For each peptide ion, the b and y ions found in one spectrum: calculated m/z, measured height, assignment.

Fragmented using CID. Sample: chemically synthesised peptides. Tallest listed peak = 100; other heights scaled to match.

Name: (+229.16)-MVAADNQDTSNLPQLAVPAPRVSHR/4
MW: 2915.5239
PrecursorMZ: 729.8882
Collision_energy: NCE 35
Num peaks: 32
361.211 1 b1
376.220 4 y6 2+
460.279 11 b2
476.613 21 y13 3+
509.799 8 y9 2+
514.307 4 y14 3+
531.316 9 b3
545.317 8 y10 2+
581.332 2 y16 3+
601.859 4 y11 2+
602.353 14 b4
615.015 4 y17 3+
653.357 3 y18 3+
654.379 1 y5
665.889 4 y12 2+
714.415 100 y13 2+
717.380 26 b5
770.957 15 y14 2+
772.400 6 y21 3+
796.079 1 y22 3+
819.758 4 y23 3+
827.979 23 y15 2+
831.423 7 b6
871.495 21 y16 2+
919.522 1 y8
922.018 20 y17 2+
959.482 4 b7
979.532 23 y18 2+
1043.561 1 y19 2+
1074.509 2 b8
1303.184 1 b23 2+
1489.715 2 b12

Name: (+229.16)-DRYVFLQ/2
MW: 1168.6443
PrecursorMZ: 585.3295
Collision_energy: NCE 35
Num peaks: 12
260.160 7 y2
345.197 13 b1
382.219 7 b4 2+
407.229 2 y3
455.753 48 b5 2+
501.298 4 b2
512.295 100 b6 2+
664.362 2 b3
763.430 9 b4
825.462 16 y6
910.498 22 b5
1023.582 25 b6

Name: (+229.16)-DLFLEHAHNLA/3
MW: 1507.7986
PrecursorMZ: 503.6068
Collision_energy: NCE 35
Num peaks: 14
203.139 4 y2
331.672 4 y6 2+
345.197 4 b1
492.771 12 b6 2+
525.278 2 y5
528.290 4 b7 2+
582.812 10 y10 2+
596.819 31 b8 2+
605.350 12 b3
653.841 100 b9 2+
662.337 4 y6
710.383 10 b10 2+
718.434 4 b4
847.476 6 b5

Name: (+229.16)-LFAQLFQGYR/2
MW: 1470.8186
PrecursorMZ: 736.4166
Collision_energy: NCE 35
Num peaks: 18
338.182 2 y2
343.254 39 b1
395.204 8 y3
490.323 35 b2
491.759 7 y8 2+
523.262 9 y4
561.360 28 b3
670.331 28 y5
689.418 56 b4
783.415 22 y6
802.502 47 b5
911.473 29 y7
949.571 29 b6
982.510 51 y8
1077.629 26 b7
1129.579 100 y9
1134.651 14 b8
1297.714 12 b9

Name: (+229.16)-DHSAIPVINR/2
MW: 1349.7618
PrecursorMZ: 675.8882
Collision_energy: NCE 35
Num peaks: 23
289.162 4 y2
345.197 67 b1
377.208 8 b5 2+
402.246 6 y3
425.735 10 b6 2+
475.269 7 b7 2+
482.256 21 b2
501.314 2 y4
503.793 9 y9 2+
531.811 7 b8 2+
569.288 15 b3
588.832 6 b9 2+
598.367 90 y5
640.325 39 b4
711.451 19 y6
753.409 100 b5
782.488 28 y7
850.462 3 b6
869.520 39 y8
949.530 17 b7
1006.579 86 y9
1062.615 9 b8
1176.657 18 b9

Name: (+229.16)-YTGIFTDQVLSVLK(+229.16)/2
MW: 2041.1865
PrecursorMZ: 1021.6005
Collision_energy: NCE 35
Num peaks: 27
376.276 100 y1
393.234 22 b1
489.360 59 y2
494.281 22 b2
551.303 38 b3
588.428 19 y3
664.387 56 b4
675.460 56 y4
689.911 3 y10 2+
746.453 19 y11 2+
774.964 6 y12 2+
788.544 62 y5
811.455 47 b5
887.613 56 y6
912.503 56 b6
1027.530 53 b7
1130.698 59 y8
1155.588 19 b8
1231.746 41 y9
1254.657 25 b9
1367.741 19 b10
1378.814 34 y10
1454.773 16 b11
1548.920 22 y12
1553.841 3 b12
1649.968 19 y13
1666.925 38 b13

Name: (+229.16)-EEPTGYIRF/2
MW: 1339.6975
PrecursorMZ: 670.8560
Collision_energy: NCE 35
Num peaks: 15
322.187 3 y2
359.213 27 b1
435.271 4 y3
488.255 71 b2
491.753 1 y8 2+
585.308 3 b3
588.317 100 b8 2+
655.356 5 y5
686.356 8 b4
743.377 20 b5
756.404 3 y6
853.457 95 y7
906.441 50 b6
982.499 27 y8
1019.525 28 b7

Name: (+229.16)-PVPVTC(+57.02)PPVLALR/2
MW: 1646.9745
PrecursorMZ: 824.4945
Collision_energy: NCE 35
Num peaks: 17
327.223 1 b1
426.291 38 b2
523.344 1 b3
622.413 7 b4
668.445 1 y6
723.460 4 b5
765.498 14 y7
883.491 14 b6
925.529 6 y8
1026.576 12 y9
1125.645 3 y10
1176.665 3 b9
1222.698 100 y11
1289.749 3 b10
1321.766 3 y12
1360.786 2 b11
1473.870 4 b12

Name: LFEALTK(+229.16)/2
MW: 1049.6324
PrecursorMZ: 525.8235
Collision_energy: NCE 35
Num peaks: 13
261.160 13 b2
331.226 1 y4 2+
376.276 62 y1
390.202 10 b3
395.747 9 y5 2+
461.239 26 b4
469.281 6 y6 2+
477.323 100 y2
574.324 55 b5
590.407 26 y3
661.445 18 y4
675.371 33 b6
790.487 11 y5

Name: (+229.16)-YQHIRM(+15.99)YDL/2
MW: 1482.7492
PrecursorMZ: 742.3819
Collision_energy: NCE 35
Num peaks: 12
393.234 9 b1
464.272 16 b5 2+
521.292 12 b2
619.321 3 b7 2+
658.351 12 b3
676.835 100 b8 2+
713.329 6 y5
771.435 12 b4
826.413 3 y6
927.536 3 b5
963.472 6 y7
1091.530 6 y8

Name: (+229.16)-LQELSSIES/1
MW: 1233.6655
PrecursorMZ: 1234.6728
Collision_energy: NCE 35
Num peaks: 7
471.313 9 b2
600.355 28 b3
713.440 31 b4
800.472 31 b5
887.504 42 b6
1000.588 43 b7
1129.630 100 b8

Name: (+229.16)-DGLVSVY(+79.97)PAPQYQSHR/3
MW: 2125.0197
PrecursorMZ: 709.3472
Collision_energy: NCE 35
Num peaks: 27
312.178 1 y2
345.197 3 b1
399.210 6 y3
402.219 2 b2
409.699 1 y6 2+
458.225 100 y7 2+
493.744 3 y8 2+
515.303 8 b3
527.268 8 y4
542.270 42 y9 2+
614.371 28 b4
663.785 26 y10 2+
690.332 26 y5
701.403 10 b5
756.835 6 y12 2+
800.472 30 b6
806.369 1 y13 2+
818.390 6 y6
862.911 2 y14 2+
891.422 3 y15 2+
915.443 39 y7
976.461 5 b15 2+
986.480 7 y8
1043.501 42 b7
1083.533 26 y9
1211.591 26 b9
1326.563 3 y10

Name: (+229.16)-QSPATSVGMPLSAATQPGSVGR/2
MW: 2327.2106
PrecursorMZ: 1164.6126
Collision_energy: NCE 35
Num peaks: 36
358.229 9 b1
418.241 1 y4
445.261 17 b2
475.262 2 y5
542.314 1 b3
572.315 37 y6
613.351 9 b4
686.356 5 y14 2+
700.374 5 y7
714.398 14 b5
801.430 29 b6
872.458 22 y9
893.959 2 y19 2+
900.499 22 b7
942.486 1 y20 2+
943.496 12 y10
957.520 36 b8
1030.528 19 y11
1088.561 59 b9
1143.612 4 y12
1185.614 2 b10
1240.664 100 y13
1298.698 10 b11
1371.705 13 y14
1385.730 6 b12
1428.726 60 y15
1456.767 7 b13
1527.795 23 y16
1614.827 19 y17
1628.852 6 b15
1715.875 10 y18
1756.910 19 b16
1786.912 3 y19
1883.964 31 y20
1970.996 16 y21
1998.016 1 b19

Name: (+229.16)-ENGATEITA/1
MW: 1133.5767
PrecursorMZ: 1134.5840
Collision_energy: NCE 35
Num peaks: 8
359.213 3 b1
473.256 6 b2
530.277 7 b3
601.314 16 b4
702.362 16 b5
831.405 99 b6
944.489 100 b7
1045.536 47 b8